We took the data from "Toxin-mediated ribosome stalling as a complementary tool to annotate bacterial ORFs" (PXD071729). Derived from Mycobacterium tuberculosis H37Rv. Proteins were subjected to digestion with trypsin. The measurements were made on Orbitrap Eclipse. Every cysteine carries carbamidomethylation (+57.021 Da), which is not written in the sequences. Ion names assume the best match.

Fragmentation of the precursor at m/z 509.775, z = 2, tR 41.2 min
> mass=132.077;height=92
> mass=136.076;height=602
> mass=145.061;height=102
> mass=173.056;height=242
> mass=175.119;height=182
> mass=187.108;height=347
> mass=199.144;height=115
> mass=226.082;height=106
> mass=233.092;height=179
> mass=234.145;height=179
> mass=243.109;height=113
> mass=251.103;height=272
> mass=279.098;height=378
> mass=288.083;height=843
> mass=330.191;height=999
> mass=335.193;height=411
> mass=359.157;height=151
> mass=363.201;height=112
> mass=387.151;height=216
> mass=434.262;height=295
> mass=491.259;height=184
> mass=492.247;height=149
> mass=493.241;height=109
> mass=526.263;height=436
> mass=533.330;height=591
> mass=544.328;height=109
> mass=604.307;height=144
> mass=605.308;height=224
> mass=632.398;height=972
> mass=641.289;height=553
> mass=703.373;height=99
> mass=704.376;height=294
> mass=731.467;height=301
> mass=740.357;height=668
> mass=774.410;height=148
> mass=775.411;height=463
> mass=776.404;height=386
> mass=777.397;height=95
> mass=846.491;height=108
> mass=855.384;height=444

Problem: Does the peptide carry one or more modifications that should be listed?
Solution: No, there is none to report.

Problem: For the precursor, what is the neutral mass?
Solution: The value is 1017.535 Da, the product of (m/z − 1.00728) and 2.

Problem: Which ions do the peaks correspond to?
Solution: a2 at 145.06; b2 at 173.06; y2 at 234.15; b3 at 288.08; y3 at 335.19; a4 at 359.16; b4 at 387.15; y4 at 434.26; y5 at 533.33; y6 at 632.40; y7 at 731.47; y8 at 846.49

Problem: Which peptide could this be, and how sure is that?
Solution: DGDVVVVTSK
Estimated confidence: 99%
Other contenders: nothing close

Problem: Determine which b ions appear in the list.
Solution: b2, b3 and b4.

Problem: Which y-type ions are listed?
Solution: y2, y3, y4, y5, y6, y7 and y8.